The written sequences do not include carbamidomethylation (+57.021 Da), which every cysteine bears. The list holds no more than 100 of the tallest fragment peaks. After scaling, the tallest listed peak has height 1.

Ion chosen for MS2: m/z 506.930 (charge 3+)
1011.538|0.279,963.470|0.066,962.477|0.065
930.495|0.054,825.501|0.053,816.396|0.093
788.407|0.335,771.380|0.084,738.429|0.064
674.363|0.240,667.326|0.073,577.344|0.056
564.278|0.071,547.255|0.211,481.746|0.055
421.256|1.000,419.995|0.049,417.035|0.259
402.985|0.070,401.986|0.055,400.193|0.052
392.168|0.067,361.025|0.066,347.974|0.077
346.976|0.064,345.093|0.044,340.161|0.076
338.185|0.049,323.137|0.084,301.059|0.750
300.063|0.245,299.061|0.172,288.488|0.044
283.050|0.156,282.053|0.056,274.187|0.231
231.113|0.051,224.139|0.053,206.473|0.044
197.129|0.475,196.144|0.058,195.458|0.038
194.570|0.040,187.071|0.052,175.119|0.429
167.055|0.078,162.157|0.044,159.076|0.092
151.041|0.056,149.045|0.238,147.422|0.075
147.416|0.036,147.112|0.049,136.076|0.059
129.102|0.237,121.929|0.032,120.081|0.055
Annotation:
mz,ion
175.119,y(1)
274.187,y(2)
421.256,y(3)
667.326,y(5)
962.477,y(8)
481.746,y(8)^2
187.071,b(2)
159.076,a(2)
120.081,imm F
Assignment: DANKKPPTMDFVR - very high
Modified residues: none | Formula: C66H107N19O20S | Monoisotopic mass: 1517.7660 Da | Share of listed intensity explained: 26% | Bonds covered: 6 of 12 | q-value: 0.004 | Precursor neutral mass: 1517.768 Da | Residues the ladder does not order: D1-A2, N3-K5, P6-T8, M9-D10

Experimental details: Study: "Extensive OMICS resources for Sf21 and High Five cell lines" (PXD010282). The study's record names Spodoptera frugiperda and Trichoplusia ni. Conditions of this sample: strain: High Five; material: cells; extract: tryptic peptides, high pH reversed-phase prefractionated; method: MaxQuant Andromeda peak list, HCD FTMS. The peptides come from proteins digested with trypsin. Processing: isotope clusters collapsed and converted to charge 1; other peaks left as measured.